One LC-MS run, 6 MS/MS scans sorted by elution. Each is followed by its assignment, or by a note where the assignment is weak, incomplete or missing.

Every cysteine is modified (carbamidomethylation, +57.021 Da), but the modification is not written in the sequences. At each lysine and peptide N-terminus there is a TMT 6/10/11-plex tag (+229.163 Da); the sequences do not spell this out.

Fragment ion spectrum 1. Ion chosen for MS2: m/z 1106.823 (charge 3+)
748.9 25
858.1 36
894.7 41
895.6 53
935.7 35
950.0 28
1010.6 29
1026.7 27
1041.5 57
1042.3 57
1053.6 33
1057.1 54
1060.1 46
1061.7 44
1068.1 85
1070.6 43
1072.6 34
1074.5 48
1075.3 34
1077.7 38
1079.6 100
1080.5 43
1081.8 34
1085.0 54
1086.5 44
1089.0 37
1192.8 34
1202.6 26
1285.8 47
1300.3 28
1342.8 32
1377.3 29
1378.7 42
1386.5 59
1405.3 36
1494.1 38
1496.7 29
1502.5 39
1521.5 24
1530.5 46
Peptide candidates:
* GGSTSYGTGSETESPRNPSSAGSWNSGSSGPGS | 90%
Calculated mass: 3317.4508 Da | Share of listed intensity explained: 32% | Precursor neutral mass: 3317.447 Da | Peptide ends: one end was not made by the enzyme
Labelled peaks: 935.7 y10 | 1041.5 b19^2 | 1053.6 y22^2 | 1079.6 y12 | 1080.5 y12+i | 1192.8 b23^2 | 1285.8 b24^2 | 1342.8 b25^2 | 1377.3 b26-H2O^2 | 1386.5 b26^2 | 1521.5 b30-H2O^2 | 1530.5 b30^2

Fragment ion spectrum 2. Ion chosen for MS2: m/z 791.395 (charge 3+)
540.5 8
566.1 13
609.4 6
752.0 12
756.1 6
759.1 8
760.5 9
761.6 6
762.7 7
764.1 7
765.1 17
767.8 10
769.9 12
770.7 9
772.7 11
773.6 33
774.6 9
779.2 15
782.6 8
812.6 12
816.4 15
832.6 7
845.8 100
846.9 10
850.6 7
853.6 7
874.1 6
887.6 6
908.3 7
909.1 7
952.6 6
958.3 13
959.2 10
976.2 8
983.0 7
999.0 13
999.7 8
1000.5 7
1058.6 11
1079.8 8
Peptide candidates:
* QTRPESSDLY[+79.9663]SEIPALTR | 35%
* QTRPESSDLYS[+79.9663]EIPALTR | 5%
Precursor neutral mass: 2371.163 Da
Labelled peaks, taking the likeliest candidate: 566.1 b8^2

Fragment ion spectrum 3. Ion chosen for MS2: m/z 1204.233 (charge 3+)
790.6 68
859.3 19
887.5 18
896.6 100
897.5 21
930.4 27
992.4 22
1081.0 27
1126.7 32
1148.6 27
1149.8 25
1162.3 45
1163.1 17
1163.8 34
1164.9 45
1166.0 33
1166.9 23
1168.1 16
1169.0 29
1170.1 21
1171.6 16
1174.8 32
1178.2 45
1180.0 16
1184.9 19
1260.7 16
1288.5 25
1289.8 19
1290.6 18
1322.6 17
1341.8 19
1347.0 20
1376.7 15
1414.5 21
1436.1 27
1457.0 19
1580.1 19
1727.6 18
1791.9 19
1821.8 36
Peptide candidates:
* SIAQDDAGADDWETDPDFVNDVSEKEQR | 60%
Precursor neutral mass: 3609.677 Da
Labelled peaks: 790.6 y11^2 | 859.3 b6 | 896.6 y13^2 | 930.4 b7 | 1081.0 b18-H2O^2 | 1162.3 y17^2 | 1288.5 b11 | 1347.0 b23^2 | 1376.7 y22^2 | 1791.9 y13

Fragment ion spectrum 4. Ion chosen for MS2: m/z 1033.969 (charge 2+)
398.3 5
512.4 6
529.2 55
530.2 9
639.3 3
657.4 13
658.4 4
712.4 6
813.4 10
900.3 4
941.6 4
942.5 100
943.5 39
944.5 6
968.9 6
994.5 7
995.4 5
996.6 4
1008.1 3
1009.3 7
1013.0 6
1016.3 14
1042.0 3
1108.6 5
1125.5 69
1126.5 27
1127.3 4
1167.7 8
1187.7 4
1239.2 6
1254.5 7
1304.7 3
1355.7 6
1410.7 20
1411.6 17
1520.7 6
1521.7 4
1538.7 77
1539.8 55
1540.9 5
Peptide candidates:
* YFTATEPQY[+79.9663]QPGENL | 90%
Calculated mass: 2065.9237 Da | Share of listed intensity explained: 84% | Precursor neutral mass: 2065.923 Da | Peptide ends: one end was not made by the enzyme
Labelled peaks: 529.2 y5 | 530.2 y5+i | 639.3 y6-H2O | 657.4 y6 | 658.4 y6+i | 712.4 b4 | 813.4 b5 | 900.3 y7 | 942.5 b6 | 943.5 b6+i | 1108.6 y9-NH3 | 1125.5 y9 | 1126.5 y9+i | 1167.7 b8 | 1254.5 y10 | 1355.7 y11 | 1410.7 b9 | 1411.6 b9+i | 1520.7 b10-H2O | 1538.7 b10 | 1539.8 b10+i

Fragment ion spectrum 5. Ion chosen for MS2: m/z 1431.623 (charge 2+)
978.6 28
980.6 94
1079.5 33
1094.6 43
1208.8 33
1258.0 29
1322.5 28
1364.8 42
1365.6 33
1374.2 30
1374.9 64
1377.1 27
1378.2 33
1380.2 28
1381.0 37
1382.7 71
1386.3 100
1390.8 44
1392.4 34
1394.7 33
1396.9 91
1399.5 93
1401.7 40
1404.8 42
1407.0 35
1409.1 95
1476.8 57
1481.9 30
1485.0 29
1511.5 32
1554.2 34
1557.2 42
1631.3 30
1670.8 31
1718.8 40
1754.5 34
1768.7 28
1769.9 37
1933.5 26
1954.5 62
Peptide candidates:
* LFPEFDDSDY[+79.9663]DEVPEEGPGAPAR selected as M+1 | 45%
* LFPEFDDS[+79.9663]DYDEVPEEGPGAPAR selected as M+1 | 15%
Precursor neutral mass: 2861.231 Da (M+1 peak)
Labelled peaks, taking the likeliest candidate: 978.6 b6 | 980.6 y10 | 1079.5 y11 | 1208.8 y12 | 1768.7 y16

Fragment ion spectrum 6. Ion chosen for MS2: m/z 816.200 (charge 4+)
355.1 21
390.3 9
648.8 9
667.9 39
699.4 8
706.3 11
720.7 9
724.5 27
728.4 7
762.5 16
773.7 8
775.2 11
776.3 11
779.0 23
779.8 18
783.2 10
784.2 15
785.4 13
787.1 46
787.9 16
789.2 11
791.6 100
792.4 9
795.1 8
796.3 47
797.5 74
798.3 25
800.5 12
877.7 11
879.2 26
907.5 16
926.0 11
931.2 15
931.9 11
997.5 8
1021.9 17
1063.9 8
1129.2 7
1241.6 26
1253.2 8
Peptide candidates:
* S[+79.9663]IRLPETIDLGALYLSMKDTEK selected as M+1 | 35%
* SIRLPET[+79.9663]IDLGALYLSMKDTEK selected as M+1 | 20%
Precursor neutral mass: 3260.771 Da (M+1 peak)
Labelled peaks, taking the likeliest candidate: 390.3 b4^2 or b5-H3PO4^2 | 648.8 y7^2 | 667.9 b9^2 | 724.5 b10^2 | 787.1 y9^2 | 791.6 precursor-H3PO4^4 | 877.7 b14-H3PO4^2 | 879.2 y11^2 | 907.5 y12^2 or b6-H3PO4 | 1021.9 y14^2 | 1241.6 y18^2

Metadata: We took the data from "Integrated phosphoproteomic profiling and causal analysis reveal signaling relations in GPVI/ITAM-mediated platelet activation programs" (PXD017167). Organism: Homo sapiens. The study maps phosphorylation signaling events during GPVI/ITAM-mediated stimulation of human platelets using a TMT-based phosphoproteomics workflow with causal inference analysis. Washed platelets from healthy donors were stimulated with the GPVI agonist CRP-XL under two conditions (with or without secondary-mediator inhibitors, both with Integrilin), and the multiplexed samples were enriched for phosphotyrosine peptides and then for phosphopeptides with TiO2. Platelet lysis in deoxycholate, trypsin digestion, anti-pTyr immunoaffinity enrichment then TiO2 phosphopeptide enrichment, TMT 10-plex labeling, 2D reversed-phase LC-MS/MS (SPS-MS3) on Orbitrap Fusion. Conditions of this sample: material: washed platelets; clinical group: healthy; extract: phosphotyrosine immunoaffinity enriched peptides. enzyme=trypsin. Spectra were acquired by CID fragmentation. Low-resolution MS/MS; allow 0.5 m/z on fragment masses.